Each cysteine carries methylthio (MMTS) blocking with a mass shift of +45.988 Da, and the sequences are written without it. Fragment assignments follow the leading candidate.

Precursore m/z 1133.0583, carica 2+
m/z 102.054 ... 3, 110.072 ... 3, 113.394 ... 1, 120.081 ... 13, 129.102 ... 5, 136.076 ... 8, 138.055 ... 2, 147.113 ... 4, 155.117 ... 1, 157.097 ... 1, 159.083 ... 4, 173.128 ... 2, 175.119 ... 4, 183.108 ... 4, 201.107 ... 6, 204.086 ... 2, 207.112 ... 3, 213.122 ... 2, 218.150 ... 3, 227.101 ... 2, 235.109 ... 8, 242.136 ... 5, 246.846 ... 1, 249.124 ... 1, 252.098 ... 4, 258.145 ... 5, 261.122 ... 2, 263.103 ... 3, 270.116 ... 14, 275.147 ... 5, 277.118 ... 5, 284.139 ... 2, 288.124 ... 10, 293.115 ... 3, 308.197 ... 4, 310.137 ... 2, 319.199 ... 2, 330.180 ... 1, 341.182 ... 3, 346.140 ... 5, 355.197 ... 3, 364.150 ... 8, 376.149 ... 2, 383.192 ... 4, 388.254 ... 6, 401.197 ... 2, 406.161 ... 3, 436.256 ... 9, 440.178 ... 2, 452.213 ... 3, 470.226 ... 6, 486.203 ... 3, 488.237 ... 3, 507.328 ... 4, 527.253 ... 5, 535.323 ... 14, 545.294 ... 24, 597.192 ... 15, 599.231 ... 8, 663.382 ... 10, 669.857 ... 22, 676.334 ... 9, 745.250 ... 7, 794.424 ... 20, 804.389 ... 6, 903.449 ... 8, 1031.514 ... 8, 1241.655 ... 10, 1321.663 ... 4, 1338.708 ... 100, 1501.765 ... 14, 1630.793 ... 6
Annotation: 147.113: y1 +K, 218.150: y2 +A, 319.199: y3 +T, 545.294: y5 +PE, 676.334: y6 +M, 804.389: y7 +Q, 903.449: y8 +V, 1031.514: y9 +Q, 1241.655: y11 +PI, 1338.708: y12 +P, 669.857: y12²⁺, 1501.765: y13 +Y, 1630.793: y14 +E, 288.124: b3 +EAS, 401.197: b4 +L, 488.237: b5 +S, 129.102: y1-H2O, 1321.663: y12-NH3, 383.192: b4-H2O, 470.226: b5-H2O, 102.054: a1, 207.112: internal-SF-CO, 227.101: internal-PE, 235.109: internal-SF, 249.124: internal-FE-CO, 261.122: internal-YP, 277.118: internal-FE, 293.115: internal-EY, 308.197: internal-PPI, 346.140: internal-SFE-H2O, 364.150: internal-SFE, 436.256: internal-PPIQ, 440.178: internal-FEY, 486.203: internal-QMPE, 535.323: internal-PPIQV, 663.382: internal-PPIQVQ, 120.081: F immonium, 136.076: Y immonium
Peptide call: EASLSFEYPPIQVQMPETAK
Probability correct: 99%
PTMs: none
Precursor error: -0.6 ppm
Residues whose order the peaks leave open: E1-S3, P10-I11, P16-E17

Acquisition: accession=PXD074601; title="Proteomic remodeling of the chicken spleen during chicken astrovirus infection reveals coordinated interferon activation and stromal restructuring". The sample material stems from Gallus gallus. Spleen homogenized in SDS buffer, FASP digestion with trypsin/LysC after TCEP reduction and MMTS alkylation; nanoAcquity UPLC RP-18 160 min gradient, Q Exactive, data-dependent top-12 MS/MS, label-free quantification. Proteins were cut into peptides with trypsin. Instrument used: Q Exactive.